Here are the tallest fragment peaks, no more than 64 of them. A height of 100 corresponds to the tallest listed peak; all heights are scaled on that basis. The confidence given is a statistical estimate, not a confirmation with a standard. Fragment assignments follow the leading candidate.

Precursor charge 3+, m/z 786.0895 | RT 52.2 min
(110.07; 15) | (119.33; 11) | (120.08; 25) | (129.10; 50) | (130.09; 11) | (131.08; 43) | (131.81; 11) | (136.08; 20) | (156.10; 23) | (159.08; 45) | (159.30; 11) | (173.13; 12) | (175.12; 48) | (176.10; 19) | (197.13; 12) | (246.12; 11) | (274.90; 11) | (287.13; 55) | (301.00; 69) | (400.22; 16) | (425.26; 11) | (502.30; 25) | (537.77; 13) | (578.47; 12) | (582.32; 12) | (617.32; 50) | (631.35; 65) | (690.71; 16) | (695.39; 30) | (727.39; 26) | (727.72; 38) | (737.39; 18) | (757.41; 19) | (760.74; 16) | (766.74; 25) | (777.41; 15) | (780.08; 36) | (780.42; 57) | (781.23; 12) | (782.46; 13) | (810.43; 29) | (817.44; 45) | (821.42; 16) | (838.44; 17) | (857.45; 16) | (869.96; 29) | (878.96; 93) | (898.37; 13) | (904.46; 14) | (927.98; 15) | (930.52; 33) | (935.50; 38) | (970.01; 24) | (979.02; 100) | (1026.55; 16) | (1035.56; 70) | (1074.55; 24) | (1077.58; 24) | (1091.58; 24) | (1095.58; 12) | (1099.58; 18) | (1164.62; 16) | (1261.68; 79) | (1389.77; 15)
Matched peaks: 110.07 is H immonium, 120.08 is F immonium, 131.08 is a2, 159.08 is b2, 175.12 is y1, 287.13 is b3, 400.22 is b4, 502.30 is y4, 582.32 is b6-H2O, 617.32 is y5, 631.35 is y10++, 690.71 is y17+++, 695.39 is y11++, 737.39 is b7, 780.08 is parent-H2O+++, 780.42 is parent-NH3+++, 810.43 is y13++, 817.44 is y6, 821.42 is b8-NH3, 838.44 is b8, 869.96 is y14-H2O++, 878.96 is y14++, 927.98 is b16++, 930.52 is y7, 935.50 is y15++, 970.01 is y16-H2O++, 979.02 is y16++, 1026.55 is y17-H2O++, 1035.56 is y17++, 1091.58 is b19++, 1095.58 is b10, 1099.58 is y18++, 1164.62 is y9, 1261.68 is y10, 1389.77 is y11
Call: SAQLSLHTEKPSFLK(+72.02)DLVDR (high)
Precursor error: +1.4 ppm; Share of listed intensity explained: 69%; Cleavages seen: 15 of 19; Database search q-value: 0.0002; Neutral mass: 2355.247 Da; Residues the ladder does not order: S1-A2, S12-F13, L17-D19

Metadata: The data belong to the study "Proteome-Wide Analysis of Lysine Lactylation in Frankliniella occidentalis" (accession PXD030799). Taxon: Frankliniella sp. BIOUG14947-G11. Survey of lysine lactylation across the proteome of the western flower thrips, a vector of plant viruses. Whole thrips proteins were digested and lactylated peptides were enriched with an anti-lactyllysine antibody; there are no experimental groups. The sample: material: whole insect; extract: anti-lactyllysine immunoaffinity enrichment. Protease for the digest: trypsin. Spectra were recorded on Q Exactive HF using HCD fragmentation.